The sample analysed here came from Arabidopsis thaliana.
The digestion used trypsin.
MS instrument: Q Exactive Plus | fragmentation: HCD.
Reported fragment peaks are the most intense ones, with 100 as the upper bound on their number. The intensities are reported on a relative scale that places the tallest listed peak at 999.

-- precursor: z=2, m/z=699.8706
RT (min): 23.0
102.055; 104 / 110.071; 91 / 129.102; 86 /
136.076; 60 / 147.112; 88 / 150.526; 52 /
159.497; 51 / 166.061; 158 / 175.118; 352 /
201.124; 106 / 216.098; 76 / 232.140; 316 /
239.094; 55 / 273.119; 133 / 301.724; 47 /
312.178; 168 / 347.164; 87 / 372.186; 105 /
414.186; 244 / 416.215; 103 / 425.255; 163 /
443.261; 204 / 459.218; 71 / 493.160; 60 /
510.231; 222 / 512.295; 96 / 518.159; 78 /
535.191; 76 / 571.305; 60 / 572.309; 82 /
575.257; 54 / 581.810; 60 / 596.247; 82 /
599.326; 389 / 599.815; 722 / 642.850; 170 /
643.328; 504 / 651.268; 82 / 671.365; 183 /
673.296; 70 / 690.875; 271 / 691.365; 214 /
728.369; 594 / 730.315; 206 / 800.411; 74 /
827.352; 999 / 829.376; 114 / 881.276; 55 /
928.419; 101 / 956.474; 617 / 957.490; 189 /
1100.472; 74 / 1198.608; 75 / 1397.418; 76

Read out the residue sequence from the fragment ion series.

Precursor m/z 699.8706, charge 2+, neutral mass 1397.727 Da.

y ions: C-terminus first, starting mass water plus a proton (19.018):
y1 175.118: +156.100 = R
y2 312.178: +137.060 = H
y3 425.255: +113.077 = L/I
y4 512.295: +87.040 = S
y5 599.326: +87.031 = S
y6 728.369: +129.043 = E
y8 956.474: +228.105 = a gap consistent with D + L/I, or E + V, or M + P, or N + N
y ion 1198.608: +242.134 = a gap consistent with E + L/I, or K + N
From the last y ion to the intact peptide (MH+): 200.13 = a gap consistent with L/I + S, or T + V

b ions in order from the N-terminus, measured from a proton (1.007):
b2 201.124: +200.117 = a gap consistent with L/I + S, or T + V
b ion 443.261: +242.137 = a gap consistent with E + L/I, or K + N
b ion 572.309: +129.048 = E
b ion 671.365: +99.056 = V
b ion 800.411: +129.046 = E

What the steps support is [gap 200.117][gap 242.137]EVESSLHR; they leave the rest open. Read L as L or I.

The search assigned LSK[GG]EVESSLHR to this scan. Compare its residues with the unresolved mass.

LS accounts for the 200.117 gap (calc. 200.116).
K[GG] accounts for the 242.137 gap (calc. 242.138).
Its calculated mass is 1397.726 Da, and the precursor gives 1397.727.

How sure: near certain
Assigned peaks: 175.118 = y1, 312.178 = y2, 425.255 = y3, 512.295 = y4, 599.326 = y5, 728.369 = y6, 956.474 = y8, 1198.608 = y9, 599.815 = y9^2+, 643.328 = y10^2+, 201.124 = b2, 443.261 = b3, 572.309 = b4, 671.365 = b5, 800.411 = b6, 690.875 = p-H2O^2+, 691.365 = p-NH3^2+, 372.186 = int. K[GG]E, 459.218 = int. SK[GG]E, 102.055 = Imm-E, 110.071 = Imm-H